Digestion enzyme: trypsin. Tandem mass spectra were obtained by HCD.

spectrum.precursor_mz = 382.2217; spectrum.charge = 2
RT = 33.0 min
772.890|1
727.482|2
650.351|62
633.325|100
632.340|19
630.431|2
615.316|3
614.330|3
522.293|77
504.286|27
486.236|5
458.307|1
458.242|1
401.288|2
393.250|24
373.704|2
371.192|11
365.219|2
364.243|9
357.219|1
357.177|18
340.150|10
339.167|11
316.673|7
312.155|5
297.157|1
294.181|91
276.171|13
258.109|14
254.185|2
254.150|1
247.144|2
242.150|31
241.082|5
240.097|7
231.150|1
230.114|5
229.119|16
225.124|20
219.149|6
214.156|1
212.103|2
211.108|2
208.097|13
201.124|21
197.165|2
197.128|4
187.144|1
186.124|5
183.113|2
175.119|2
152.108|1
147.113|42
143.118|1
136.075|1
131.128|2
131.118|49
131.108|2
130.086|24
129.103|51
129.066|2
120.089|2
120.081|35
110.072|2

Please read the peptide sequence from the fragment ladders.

Precursor m/z = 382.2217, charge = 2+, neutral mass = 762.429 Da.

Take water plus a proton (19.018) as the start and read the y series from the C-terminus:
y1 147.113: +128.095 = K
y2 294.181: +147.068 = F
y3 393.250: +99.069 = V
y4 522.293: +129.043 = E
y5 650.351: +128.058 = Q
Step from the last y ion to MH+: 113.09 = L/I

b ladder (N-terminus first), start = proton (1.007):
b2 242.150: +241.143 = tentatively L/I + Q, order unknown
b3 371.192: +129.042 = E
Last b ion to whole peptide (MH+, less water): 374.23 = a gap of unknown composition

Spectrum assigned to LQEVFK (calc. 762.428 Da). Caveat: nothing in these steps tells L from I.

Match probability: 0.99
Ion assignments:
Imm-F 120.081
y1-H2O 129.103
y1-NH3 130.086
y1 147.113
EV-CO internal 201.124
EV-H2O internal 211.108
a2 214.156
VF-CO internal 219.149
b2-NH3 225.124
EV internal 229.119
QE-CO internal 230.114
QE-H2O internal 240.097
b2 242.150
VF internal 247.144
QE internal 258.109
y2-H2O 276.171
y2 294.181
y5-H2O++ 316.673
QEV-H2O internal 339.167
QEV internal 357.177
b3 371.192
parent-NH3++ 373.704
y3 393.250
y4-H2O 504.286
y4 522.293
y5-H2O 632.340
y5-NH3 633.325
y5 650.351